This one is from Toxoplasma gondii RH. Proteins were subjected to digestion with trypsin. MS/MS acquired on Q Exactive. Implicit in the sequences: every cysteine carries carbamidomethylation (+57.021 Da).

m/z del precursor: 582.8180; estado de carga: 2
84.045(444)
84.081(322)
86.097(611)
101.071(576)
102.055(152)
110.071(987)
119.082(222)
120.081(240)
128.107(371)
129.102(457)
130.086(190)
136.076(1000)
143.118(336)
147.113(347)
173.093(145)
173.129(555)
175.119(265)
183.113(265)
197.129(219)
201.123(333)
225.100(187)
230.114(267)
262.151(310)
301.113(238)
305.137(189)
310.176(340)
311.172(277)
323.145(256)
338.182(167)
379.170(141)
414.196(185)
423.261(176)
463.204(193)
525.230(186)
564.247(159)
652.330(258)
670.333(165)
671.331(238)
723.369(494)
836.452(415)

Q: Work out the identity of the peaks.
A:
  147.113 y1
  310.176 y2
  423.261 y3
  652.330 y5
  723.369 y6
  836.452 y7
  201.123 b2
  129.102 y1-H2O
  130.086 y1-NH3
  183.113 b2-H2O
  311.172 b3-H2O
  173.129 a2
  230.114 int(TQ)
  301.113 int(AND)
  414.196 int(LAND)
  84.045 imm(Q-NH3)
  84.081 imm(K-NH3)
  86.097 imm(L/I)
  101.071 imm(Q)
  136.076 imm(Y)

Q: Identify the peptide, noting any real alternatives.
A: VTQLANDLYK [0.99]